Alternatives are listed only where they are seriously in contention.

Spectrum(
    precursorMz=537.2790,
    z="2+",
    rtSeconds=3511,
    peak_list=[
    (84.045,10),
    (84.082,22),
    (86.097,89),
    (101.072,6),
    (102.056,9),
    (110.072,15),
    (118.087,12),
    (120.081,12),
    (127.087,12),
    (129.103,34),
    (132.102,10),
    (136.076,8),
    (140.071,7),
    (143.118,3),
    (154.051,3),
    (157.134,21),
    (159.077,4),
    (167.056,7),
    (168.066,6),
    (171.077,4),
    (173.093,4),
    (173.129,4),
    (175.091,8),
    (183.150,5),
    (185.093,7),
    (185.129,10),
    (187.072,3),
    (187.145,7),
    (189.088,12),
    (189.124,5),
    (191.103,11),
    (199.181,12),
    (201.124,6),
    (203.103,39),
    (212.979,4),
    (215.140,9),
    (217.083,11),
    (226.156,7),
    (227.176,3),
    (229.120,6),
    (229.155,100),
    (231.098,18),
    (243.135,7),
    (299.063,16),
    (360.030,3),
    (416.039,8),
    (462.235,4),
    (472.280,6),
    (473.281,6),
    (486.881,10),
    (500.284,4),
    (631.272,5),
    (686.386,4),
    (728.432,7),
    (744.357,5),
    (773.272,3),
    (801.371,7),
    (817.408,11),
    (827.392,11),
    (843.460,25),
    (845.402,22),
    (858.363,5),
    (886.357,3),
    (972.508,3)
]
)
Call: TEDERLTPL
ID confidence: 99%
Molecular formula: C45H76N12O18 | Monoisotopic mass: 1072.5401 Da | Mass error: +3.2 ppm | Cleavages seen: 7 of 8 | Protein: Collectrin (CLTRN, Q9HBJ8) | Taxon: Homo sapiens | Measured neutral mass: 1072.543 Da | Order not fixed by the main ion series: E4-R5
Ions assigned: 84.045 = imm(E-H2O), 86.097 = imm(L/I), 102.056 = imm(E), 132.102 = y1, 187.145 = int. LT-CO, 203.103 = a2, 215.140 = int. LT, 229.155 = y2, 231.098 = b2, 500.284 = int. ERLT, 631.272 = b5, 728.432 = y6, 744.357 = b6, 817.408 = a7, 827.392 = b7-H2O, 843.460 = y7, 845.402 = b7, 972.508 = y8

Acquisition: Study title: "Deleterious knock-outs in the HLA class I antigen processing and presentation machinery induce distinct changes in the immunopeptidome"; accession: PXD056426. The sample was sourced from Homo sapiens. Take into account that no protease digestion was applied to these peptides. Peptides were fragmented with HCD and the spectra were recorded on Q Exactive HF.